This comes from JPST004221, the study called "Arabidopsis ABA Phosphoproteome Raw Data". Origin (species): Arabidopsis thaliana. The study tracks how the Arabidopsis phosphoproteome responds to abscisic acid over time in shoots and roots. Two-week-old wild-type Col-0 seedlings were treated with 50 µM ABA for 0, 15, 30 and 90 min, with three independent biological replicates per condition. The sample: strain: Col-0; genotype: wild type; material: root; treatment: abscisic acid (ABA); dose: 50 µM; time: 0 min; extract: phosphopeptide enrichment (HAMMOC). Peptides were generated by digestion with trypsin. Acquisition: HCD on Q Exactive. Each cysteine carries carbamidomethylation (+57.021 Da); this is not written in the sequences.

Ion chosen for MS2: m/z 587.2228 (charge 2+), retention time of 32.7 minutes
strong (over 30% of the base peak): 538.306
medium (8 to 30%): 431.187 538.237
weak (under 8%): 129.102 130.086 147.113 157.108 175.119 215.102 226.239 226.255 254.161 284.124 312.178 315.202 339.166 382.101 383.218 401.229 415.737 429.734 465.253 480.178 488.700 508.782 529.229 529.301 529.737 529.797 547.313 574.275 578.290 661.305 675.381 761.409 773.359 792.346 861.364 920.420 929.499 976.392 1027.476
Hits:
* VDS(+79.97)MSFDHR, probability 0.99
Modified residues: phosphorylation on S3
Monoisotopic mass: 1172.4322 Da
Error: -1.0 ppm
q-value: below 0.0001
Order not shown by the fragments: V1-D2, F6-D7
Fragment assignments: 175.12 = y1, 312.18 = y2, 574.28 = y4, 661.31 = y5, 792.35 = y6, 480.18 = y7(2+), 215.10 = b2, 382.10 = b3, 157.11 = y1-18, 861.36 = y7-98, 431.19 = y7-98(2+), 976.39 = y8-98, 488.70 = y8-98(2+), 284.12 = b3-98, 538.24 = precursor-98(2+)